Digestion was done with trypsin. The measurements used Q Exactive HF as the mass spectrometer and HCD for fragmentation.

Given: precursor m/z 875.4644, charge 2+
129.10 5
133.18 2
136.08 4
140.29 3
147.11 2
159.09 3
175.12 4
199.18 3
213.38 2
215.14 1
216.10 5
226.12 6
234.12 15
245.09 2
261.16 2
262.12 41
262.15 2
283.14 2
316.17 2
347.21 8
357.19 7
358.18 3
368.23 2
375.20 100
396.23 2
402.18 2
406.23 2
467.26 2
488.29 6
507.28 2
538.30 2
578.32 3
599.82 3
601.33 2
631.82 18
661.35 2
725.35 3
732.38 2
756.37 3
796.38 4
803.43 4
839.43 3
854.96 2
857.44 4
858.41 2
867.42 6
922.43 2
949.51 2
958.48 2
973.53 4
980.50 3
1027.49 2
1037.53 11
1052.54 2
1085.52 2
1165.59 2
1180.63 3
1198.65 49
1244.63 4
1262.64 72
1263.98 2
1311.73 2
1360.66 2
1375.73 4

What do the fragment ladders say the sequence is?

Neutral mass 1748.914 Da (precursor m/z 875.4644, 2+).

Reading the y ions from the C-terminus, with water plus a proton (19.018) as the start:
y1 147.11: +128.09 = K
y 406.23: +259.12 = possibly C + R, or K + M (order not shown)
y 507.28: +101.05 = T
y 578.32: +71.04 = A
y 725.35: +147.03 = M(+15.99)
y 796.38: +71.03 = A
y 867.42: +71.04 = A
y 980.50: +113.08 = L/I
y 1037.53: +57.03 = G
y 1165.59: +128.06 = Q
y 1262.64: +97.05 = P
y 1375.73: +113.09 = L/I
From the final y ion to the whole peptide (MH+): 374.19 = a gap, not read here

b ladder, starting at 1.007 for a proton, read from the N-terminus:
b2 262.12: +261.11 = possibly F + N (order not shown)
b3 375.20: +113.08 = L/I
b4 488.29: +113.09 = L/I

What the steps support is {261.11}LLPQGLAAM[+15.9949]AT{259.12}K; they leave the rest open. Each L may be isoleucine.

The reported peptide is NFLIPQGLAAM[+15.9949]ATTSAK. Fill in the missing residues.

Gap 261.11 -> NF (261.111)
Gap 259.12 -> TSA (259.117)
The whole peptide comes to 1748.913 Da, against 1748.914 measured.

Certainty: near certain, 99%
What each peak is: 129.10 (y1-H2O), 147.11 (y1), 226.12 (int PQ), 234.12 (a2), 245.09 (b2-NH3), 261.16 (int FL), 262.12 (b2), 283.14 (int PQG), 347.21 (a3), 357.19 (b3-H2O), 358.18 (b3-NH3), 375.20 (b3), 396.23 (int IPQG), 406.23 (y4), 467.26 (int PQGLA), 488.29 (b4), 507.28 (y5), 538.30 (int PQGLAA), 578.32 (y6), 599.82 (y13-CH4SO²⁺), 631.82 (y13²⁺), 661.35 (y7-CH4SO), 725.35 (y7), 732.38 (y8-CH4SO), 796.38 (y8), 803.43 (y9-CH4SO), 867.42 (y9), 973.53 (y11-CH4SO), 980.50 (y10), 1037.53 (y11), 1165.59 (y12), 1198.65 (y13-CH4SO), 1244.63 (y13-H2O), 1262.64 (y13), 1311.73 (y14-CH4SO), 1375.73 (y14)